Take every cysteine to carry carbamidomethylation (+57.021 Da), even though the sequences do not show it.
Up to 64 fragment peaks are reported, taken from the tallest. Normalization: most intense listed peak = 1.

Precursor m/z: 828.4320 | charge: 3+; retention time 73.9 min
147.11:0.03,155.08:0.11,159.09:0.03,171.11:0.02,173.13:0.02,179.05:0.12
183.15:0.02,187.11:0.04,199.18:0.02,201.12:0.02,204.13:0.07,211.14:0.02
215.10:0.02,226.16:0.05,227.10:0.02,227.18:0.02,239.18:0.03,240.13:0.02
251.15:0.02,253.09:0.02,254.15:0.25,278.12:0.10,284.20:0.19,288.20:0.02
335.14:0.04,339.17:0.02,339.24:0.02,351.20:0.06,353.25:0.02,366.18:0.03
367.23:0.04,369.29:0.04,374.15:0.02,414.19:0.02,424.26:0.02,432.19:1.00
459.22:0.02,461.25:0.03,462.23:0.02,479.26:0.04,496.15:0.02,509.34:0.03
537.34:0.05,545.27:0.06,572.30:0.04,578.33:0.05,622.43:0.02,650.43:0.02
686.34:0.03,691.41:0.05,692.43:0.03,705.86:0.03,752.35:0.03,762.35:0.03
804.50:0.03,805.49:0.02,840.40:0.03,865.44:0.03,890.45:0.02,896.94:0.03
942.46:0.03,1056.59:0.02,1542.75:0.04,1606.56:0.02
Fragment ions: y1 = 147.11, y2 = 204.13, y3 = 351.20, y4 = 479.26, y4^2 = 240.13, y5 = 578.33, y6 = 691.41, y7 = 804.50, y9 = 1056.59, b5 = 459.22, b6 = 572.30, b7 = 686.34, b9 = 942.46, b15 = 1542.75, b16^2 = 840.40, b17^2 = 896.94, y2-NH3 = 187.11, y4-H2O = 461.25, y4-NH3 = 462.23
Candidate: KEGGSINQQVDSALDHLLVQFGK
ID confidence: 99%
Alternative assignments: none
Monoisotopic mass: 2482.2816 Da | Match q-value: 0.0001 | Source protein: Transaldolase (MMYC01_207653, A0A175VW03) | Taxon: Madurella mycetomatis | Observed mass: 2482.274 Da | Stretches of unproven order: K1-S5, V10-L14

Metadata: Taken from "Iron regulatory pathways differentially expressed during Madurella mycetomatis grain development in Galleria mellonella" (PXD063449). Organism of origin: Madurella mycetomatis. Digestion protease: trypsin. Instrument: Q Exactive; fragmentation: HCD.